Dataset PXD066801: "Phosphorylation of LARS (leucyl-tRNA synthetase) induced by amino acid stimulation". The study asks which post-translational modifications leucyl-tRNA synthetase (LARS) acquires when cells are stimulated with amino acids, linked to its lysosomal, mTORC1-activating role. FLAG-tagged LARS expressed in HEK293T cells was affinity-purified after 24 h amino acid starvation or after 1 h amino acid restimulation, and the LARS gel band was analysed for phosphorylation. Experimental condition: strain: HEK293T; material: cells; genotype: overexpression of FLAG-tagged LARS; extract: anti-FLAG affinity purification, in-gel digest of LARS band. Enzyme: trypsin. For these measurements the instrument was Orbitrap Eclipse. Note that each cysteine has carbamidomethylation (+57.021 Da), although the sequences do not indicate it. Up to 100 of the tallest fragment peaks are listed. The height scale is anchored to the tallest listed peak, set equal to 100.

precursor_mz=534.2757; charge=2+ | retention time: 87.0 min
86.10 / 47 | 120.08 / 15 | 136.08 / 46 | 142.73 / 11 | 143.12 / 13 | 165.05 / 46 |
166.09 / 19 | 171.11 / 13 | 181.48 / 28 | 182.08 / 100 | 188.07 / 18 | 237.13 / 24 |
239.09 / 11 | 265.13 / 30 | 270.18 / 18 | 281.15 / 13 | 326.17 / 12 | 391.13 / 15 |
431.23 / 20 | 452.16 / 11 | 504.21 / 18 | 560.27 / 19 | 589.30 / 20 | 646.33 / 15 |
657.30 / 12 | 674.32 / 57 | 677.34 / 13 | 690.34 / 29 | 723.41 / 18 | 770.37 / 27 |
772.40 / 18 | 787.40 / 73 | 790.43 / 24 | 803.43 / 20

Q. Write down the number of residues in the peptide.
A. It contains 9 residues.

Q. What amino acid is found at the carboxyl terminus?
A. Tyrosine, i.e. Y.

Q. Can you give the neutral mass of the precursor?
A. 1066.537 Da, which is the difference m/z − 1.00728 multiplied by 2.

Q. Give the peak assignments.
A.
182.08 → y1
787.40 → b7
674.32 → b6
86.10 → Imm-L/I
136.08 → Imm-Y
770.37 → b7-NH3
431.23 → b4
560.27 → b5
504.21 → int(LM[Oxidation]EN)
723.41 → b7-CH4SO
171.11 → b2
281.15 → y2
143.12 → a2

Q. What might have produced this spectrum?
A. AVLM[Oxidation]ENIVY [firm, 99%]

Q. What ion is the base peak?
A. What appears at m/z 182.08 is y1, namely the last residue (Y), charge 1+.